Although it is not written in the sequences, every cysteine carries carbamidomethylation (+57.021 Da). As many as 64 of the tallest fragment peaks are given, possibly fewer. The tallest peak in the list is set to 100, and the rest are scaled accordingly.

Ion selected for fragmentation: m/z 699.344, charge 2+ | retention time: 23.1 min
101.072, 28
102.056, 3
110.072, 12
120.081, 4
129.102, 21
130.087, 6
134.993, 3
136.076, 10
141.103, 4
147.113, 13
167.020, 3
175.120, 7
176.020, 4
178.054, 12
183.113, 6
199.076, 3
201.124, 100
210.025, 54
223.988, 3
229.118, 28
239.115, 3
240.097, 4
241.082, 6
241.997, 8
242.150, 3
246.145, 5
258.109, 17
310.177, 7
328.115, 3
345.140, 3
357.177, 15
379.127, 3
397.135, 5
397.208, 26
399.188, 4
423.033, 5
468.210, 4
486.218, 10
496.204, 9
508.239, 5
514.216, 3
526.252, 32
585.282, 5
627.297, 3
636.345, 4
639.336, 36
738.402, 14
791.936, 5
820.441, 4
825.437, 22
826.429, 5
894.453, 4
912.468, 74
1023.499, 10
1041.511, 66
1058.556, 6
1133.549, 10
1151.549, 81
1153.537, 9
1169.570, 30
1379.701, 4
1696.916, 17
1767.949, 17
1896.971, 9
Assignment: DIQESSVIESYK
Chance of being right: 99%
Close rivals: none close
Chemical formula: C60H96N14O24; Matched intensity: 72%; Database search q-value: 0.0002; Protein: 40S ribosomal protein S26 (ACA1_061750, L8GW30); Position in protein: 52-63; Species: Acanthamoeba castellanii; Precursor neutral mass: 1396.673 Da
Fragment matches: 101.072 (imm. Q) | 102.056 (imm. E) | 129.102 (y1-H2O) | 130.087 (y1-NH3) | 136.076 (imm. Y) | 147.113 (y1) | 201.124 (a2) | 229.118 (b2) | 240.097 (int QE-H2O) | 242.150 (int IQ) | 258.109 (int QE) | 310.177 (y2) | 345.140 (int QES) | 357.177 (b3) | 397.208 (y3) | 468.210 (b4-H2O) | 486.218 (b4) | 508.239 (y4-H2O) | 526.252 (y4) | 639.336 (y5) | 738.402 (y6) | 825.437 (y7) | 894.453 (y8-H2O) | 912.468 (y8) | 1023.499 (y9-H2O) | 1041.511 (y9) | 1151.549 (y10-H2O) | 1169.570 (y10)

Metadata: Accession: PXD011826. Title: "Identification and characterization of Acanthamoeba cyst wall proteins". The material is from Acanthamoeba castellanii str. Neff. Proteolysis was carried out with trypsin.